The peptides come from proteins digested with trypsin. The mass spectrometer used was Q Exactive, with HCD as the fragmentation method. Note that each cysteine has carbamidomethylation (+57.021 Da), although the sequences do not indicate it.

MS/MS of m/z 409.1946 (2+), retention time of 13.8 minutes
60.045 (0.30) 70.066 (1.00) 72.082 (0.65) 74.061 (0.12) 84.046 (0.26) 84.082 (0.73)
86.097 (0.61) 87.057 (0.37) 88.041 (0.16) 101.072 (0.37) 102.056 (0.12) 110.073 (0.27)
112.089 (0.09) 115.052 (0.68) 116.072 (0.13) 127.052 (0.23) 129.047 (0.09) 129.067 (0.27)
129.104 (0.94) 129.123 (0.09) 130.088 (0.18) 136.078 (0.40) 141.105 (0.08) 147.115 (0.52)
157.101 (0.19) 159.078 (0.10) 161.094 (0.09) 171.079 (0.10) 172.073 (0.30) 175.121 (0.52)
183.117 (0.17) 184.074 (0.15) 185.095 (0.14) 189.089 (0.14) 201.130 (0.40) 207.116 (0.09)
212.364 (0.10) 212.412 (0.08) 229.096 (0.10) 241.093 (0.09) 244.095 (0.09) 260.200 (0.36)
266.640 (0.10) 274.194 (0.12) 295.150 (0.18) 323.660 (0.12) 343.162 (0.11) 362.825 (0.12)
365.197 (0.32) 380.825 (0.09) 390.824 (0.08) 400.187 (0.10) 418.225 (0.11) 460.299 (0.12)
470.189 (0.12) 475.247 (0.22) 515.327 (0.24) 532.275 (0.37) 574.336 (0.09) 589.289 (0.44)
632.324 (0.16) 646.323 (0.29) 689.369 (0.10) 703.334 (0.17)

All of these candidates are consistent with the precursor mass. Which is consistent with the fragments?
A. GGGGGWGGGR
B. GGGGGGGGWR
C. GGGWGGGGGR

Answer: B (GGGGGGGGWR). b and y ions matched to peaks: 9 for A, 11 for B and 5 for C.

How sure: confident, 99%
What each peak is: b2 at 115.05; y1 at 175.12; y6 at 589.29; a2 at 87.06; y5 at 532.28; b3 at 172.07; y4 at 475.25; y6(2+) at 295.15; y8 at 703.33; y7(2+) at 323.66; y3 at 418.23; b4 at 229.10; precursor-H2O(2+) at 400.19; y5(2+) at 266.64; immonium R-NH3 at 112.09